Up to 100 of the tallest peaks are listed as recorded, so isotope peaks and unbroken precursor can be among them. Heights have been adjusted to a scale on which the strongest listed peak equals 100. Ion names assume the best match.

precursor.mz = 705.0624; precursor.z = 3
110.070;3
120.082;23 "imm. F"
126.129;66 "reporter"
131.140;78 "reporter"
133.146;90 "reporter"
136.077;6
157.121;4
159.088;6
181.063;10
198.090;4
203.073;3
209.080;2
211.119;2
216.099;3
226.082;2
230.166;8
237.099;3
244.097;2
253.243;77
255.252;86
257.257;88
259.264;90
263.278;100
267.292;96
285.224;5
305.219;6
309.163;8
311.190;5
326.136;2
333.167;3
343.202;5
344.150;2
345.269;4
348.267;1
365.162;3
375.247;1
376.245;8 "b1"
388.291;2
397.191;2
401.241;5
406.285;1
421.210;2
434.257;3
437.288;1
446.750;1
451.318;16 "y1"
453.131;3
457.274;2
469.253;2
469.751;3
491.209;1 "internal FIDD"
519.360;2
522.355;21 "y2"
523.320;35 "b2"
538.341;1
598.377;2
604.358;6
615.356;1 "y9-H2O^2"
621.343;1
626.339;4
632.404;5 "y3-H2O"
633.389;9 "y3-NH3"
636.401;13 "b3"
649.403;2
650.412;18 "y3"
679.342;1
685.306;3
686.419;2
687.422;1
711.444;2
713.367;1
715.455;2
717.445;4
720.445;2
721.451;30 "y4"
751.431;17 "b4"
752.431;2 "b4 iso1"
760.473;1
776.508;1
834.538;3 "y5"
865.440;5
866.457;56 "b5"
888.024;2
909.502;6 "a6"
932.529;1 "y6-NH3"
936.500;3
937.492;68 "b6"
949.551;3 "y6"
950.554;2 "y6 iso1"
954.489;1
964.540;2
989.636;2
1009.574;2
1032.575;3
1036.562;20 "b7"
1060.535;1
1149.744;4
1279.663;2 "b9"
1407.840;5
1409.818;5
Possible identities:
1. [+304.2071]-AFIDDAVQDIAQAK[+304.2071]: firm
Mods: a TMTpro tag on the N-terminus and a TMTpro tag on K14 | Chemical formula: C82[13C]14H155N19[15N]4O29 | Calculated mass: 2112.1712 Da | Precursor mass error: -2.8 ppm | Species: Cricetulus griseus | Precursor neutral mass: 2112.165 Da | Residues the ladder does not order: none

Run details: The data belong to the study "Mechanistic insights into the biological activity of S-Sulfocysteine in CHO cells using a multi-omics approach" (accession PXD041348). Sample from Cricetulus griseus. The sample: run type: fraction series; strain: CHO-K1 GS; material: cells; extract: tryptic peptides, high pH reversed-phase fraction; fraction: fraction 3. Digest: trypsin. Acquisition was done on timsTOF Pro.